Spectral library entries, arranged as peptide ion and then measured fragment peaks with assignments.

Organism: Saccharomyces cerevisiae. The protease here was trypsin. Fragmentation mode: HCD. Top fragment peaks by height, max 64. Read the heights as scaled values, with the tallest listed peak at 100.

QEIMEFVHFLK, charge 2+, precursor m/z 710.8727
101.071 15 a1
110.072 76 imm. H
116.071 100
120.081 51 imm. F
129.103 21 y1-18
130.087 14 y1-17
131.082 23
136.076 39
143.082 56
147.114 21 y1
158.093 18
159.077 17
161.093 66
164.083 17
171.114 15
175.120 34
186.088 15
189.088 27
199.109 11
200.105 12
212.104 11
230.114 22 a2
239.116 12
240.096 14 b2-18
241.083 11 b2-17
248.163 12
258.109 27 b2
273.122 25
344.162 16
354.168 17 b3-17
407.268 12 y3
462.201 11
475.292 14
498.738 18 b8-18^2
526.192 13
527.194 17
544.326 25 y4
564.353 19
565.357 29
588.377 29
677.441 16
678.444 24
687.442 14
701.869 13 precursor-18^2
790.473 20 y6
793.474 14
800.531 14
859.399 18 b7-18
864.484 13
915.558 33
919.506 20 y7
940.542 12
941.551 14
970.471 12
1050.557 26 y8
1078.620 31
1149.661 11
1163.641 13 y9
1222.628 11
1298.649 17
1299.656 40
1300.658 62
1412.764 14
1413.735 26
Estimated confidence: 0.99